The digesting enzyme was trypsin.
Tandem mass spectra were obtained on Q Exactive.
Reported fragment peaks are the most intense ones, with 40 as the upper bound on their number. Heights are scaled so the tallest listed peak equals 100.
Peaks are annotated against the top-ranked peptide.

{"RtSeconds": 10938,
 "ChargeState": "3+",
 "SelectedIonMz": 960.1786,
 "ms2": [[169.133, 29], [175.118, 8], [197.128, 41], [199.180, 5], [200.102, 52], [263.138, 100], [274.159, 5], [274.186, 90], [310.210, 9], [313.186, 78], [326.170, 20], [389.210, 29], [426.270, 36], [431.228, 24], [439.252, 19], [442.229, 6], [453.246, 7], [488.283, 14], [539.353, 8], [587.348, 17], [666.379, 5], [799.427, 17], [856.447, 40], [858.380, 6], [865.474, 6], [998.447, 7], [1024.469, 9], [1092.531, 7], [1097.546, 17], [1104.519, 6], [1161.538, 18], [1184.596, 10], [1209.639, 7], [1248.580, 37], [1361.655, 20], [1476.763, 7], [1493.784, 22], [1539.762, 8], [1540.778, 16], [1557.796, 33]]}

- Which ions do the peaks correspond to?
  {"175.118": "y1", "274.186": "y2", "389.210": "y3", "488.283": "y4", "587.348": "y5", "799.427": "y7", "856.447": "y8", "1104.519": "y10", "1161.538": "y11", "1248.580": "y12", "1361.655": "y13", "1557.796": "y15", "200.102": "b2", "313.186": "b3", "426.270": "b4", "539.353": "b5", "1493.784": "y15-CH4SO", "1539.762": "y15-H2O", "1540.778": "y15-NH3", "1097.546": "y22-NH3(2+)", "865.474": "b9-H2O", "169.133": "int PV-CO", "197.128": "int PV", "310.210": "int LPV", "326.170": "int PVE", "439.252": "int PVEL"}

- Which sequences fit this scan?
  AQLIIEGSAPVELPVLSGTM[Oxidation]GPDVVDVR
Match probability: 99%
Alternatives: none found

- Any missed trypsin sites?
  No missed sites.